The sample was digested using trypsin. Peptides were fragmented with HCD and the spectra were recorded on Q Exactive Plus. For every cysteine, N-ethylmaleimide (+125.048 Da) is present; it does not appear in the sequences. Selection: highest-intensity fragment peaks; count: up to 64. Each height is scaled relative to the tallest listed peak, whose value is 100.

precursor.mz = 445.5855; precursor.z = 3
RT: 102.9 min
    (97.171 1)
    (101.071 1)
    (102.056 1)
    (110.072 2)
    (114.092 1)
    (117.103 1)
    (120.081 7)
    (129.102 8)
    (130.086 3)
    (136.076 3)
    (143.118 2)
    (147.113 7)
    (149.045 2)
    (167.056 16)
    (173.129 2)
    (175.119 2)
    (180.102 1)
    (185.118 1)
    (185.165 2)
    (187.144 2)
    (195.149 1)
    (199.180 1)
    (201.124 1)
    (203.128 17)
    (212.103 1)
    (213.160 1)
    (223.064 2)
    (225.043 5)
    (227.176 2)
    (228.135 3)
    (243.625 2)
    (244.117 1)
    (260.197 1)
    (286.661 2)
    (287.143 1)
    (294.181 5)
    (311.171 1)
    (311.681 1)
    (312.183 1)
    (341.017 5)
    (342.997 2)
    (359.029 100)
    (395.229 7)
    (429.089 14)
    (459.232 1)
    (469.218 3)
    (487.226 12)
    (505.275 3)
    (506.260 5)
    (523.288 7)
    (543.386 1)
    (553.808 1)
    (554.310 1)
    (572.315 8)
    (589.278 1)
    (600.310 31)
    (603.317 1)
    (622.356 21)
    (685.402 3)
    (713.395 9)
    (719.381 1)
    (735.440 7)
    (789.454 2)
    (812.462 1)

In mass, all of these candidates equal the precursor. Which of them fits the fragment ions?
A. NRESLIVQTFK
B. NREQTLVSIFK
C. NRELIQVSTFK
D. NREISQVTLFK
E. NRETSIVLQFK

Which one? A, NRESLIVQTFK. The number of matched b and y ions is 12 for A, 2 for B, 3 for C, 4 for D and 2 for E.

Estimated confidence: high, 99%
Labelled peaks:
600.31 → b5
622.36 → y5
487.23 → b4
713.40 → b6
572.32 → a5
129.10 → y1-H2O
120.08 → F immonium
147.11 → y1
523.29 → y4
395.23 → y3
735.44 → y6
506.26 → y4-NH3
294.18 → y2
505.28 → y4-H2O
469.22 → b4-H2O
685.40 → a6
130.09 → y1-NH3
102.06 → E immonium
459.23 → a4
812.46 → b7
101.07 → Q immonium
311.68 → y5 2+
244.12 → b4 2+